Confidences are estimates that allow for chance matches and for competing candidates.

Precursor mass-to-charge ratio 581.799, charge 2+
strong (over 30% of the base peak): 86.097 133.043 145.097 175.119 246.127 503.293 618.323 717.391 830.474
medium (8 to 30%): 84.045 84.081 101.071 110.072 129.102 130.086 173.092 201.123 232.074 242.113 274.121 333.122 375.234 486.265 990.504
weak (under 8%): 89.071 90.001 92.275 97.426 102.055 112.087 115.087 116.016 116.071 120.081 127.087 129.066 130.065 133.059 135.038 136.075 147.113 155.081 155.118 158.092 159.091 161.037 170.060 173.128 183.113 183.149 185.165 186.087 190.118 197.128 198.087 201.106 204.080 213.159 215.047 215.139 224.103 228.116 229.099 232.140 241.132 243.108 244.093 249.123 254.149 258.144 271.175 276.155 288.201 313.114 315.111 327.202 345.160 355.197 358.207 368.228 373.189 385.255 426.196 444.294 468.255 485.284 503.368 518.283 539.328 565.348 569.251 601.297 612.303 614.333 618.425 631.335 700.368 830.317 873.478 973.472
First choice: TAC[Carbamidomethyl]LVDQSLR [secure, 99%]
PTMs: carbamidomethylation on C3 | Elemental formula: C47H83N15O17S | Share of listed intensity explained: 74% | Bonds covered: 8 of 9 | Taxon: Homo sapiens | Measured neutral mass: 1161.583 Da | Cleavage: one end was not made by the enzyme | Residues the ladder does not order: T1-A2
Ion assignments: 175.119 = y1, 288.201 = y2, 375.234 = y3, 503.293 = y4, 618.323 = y5, 717.391 = y6, 830.474 = y7, 990.504 = y8, 173.092 = b2, 333.122 = b3, 158.092 = y1-NH3, 271.175 = y2-NH3, 358.207 = y3-NH3, 485.284 = y4-H2O, 486.265 = y4-NH3, 601.297 = y5-NH3, 700.368 = y6-NH3, 973.472 = y8-NH3, 155.081 = b2-H2O, 315.111 = b3-H2O, 145.097 = a2, 173.128 = internal SL-CO, 183.113 = internal SL-H2O, 185.165 = internal LV-CO, 201.123 = internal SL, 204.080 = internal AC[Carbamidomethyl]-CO, 213.159 = internal LV, 232.074 = internal AC[Carbamidomethyl], 244.093 = internal DQ, 246.127 = internal C[Carbamidomethyl]L-CO, 274.121 = internal C[Carbamidomethyl]L, 345.160 = internal AC[Carbamidomethyl]L, 373.189 = internal C[Carbamidomethyl]LV, 84.045 = imm(Q-NH3), 86.097 = imm(L/I), 101.071 = imm(Q), 112.087 = imm(R-NH3), 133.043 = imm(C(cam))

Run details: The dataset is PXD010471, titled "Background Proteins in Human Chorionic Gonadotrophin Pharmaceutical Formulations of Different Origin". The sample is from Homo sapiens. Protease used: trypsin. The peptide ions were fragmented by HCD; the mass spectrometer was Q Exactive.